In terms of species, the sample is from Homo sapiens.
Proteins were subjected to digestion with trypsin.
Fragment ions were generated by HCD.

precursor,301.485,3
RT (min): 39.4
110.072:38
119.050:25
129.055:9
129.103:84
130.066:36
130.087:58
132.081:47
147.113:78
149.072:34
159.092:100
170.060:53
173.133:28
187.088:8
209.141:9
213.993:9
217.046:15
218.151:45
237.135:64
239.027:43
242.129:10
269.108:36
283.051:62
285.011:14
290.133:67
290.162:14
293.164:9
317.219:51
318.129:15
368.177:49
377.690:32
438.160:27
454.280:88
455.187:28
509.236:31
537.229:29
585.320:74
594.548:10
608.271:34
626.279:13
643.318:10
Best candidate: MWMHVAK
Estimated confidence: firm
Elemental formula: C41H63N11O8S2; Monoisotopic mass: 901.4303 Da; Protein match: Tubulinyl-Tyr carboxypeptidase 2 (VASH2, Q86V25); Position in protein: 66-72; Measured neutral mass: 901.433 Da; Order not fixed by the main ion series: M1-W2
Ion assignments:
110.072:38 <H immonium>
119.050:25 <?>
129.055:9 <?>
129.103:84 <y1-H2O>
130.066:36 <?>
130.087:58 <y1-NH3>
132.081:47 <?>
147.113:78 <y1>
149.072:34 <?>
159.092:100 <W immonium>
170.060:53 <?>
173.133:28 <?>
187.088:8 <?>
209.141:9 <internal-HV-CO>
213.993:9 <?>
217.046:15 <?>
218.151:45 <y2>
237.135:64 <internal-HV>
239.027:43 <?>
242.129:10 <?>
269.108:36 <internal-MH>
283.051:62 <?>
285.011:14 <?>
290.133:67 <a2>
290.162:14 <?>
293.164:9 <y5²⁺>
317.219:51 <y3>
318.129:15 <b2>
368.177:49 <internal-MHV>
377.690:32 <y6-NH3²⁺>
438.160:27 <?>
454.280:88 <y4>
455.187:28 <internal-WMH>
509.236:31 <?>
537.229:29 <?>
585.320:74 <y5>
594.548:10 <?>
608.271:34 <?>
626.279:13 <?>
643.318:10 <?>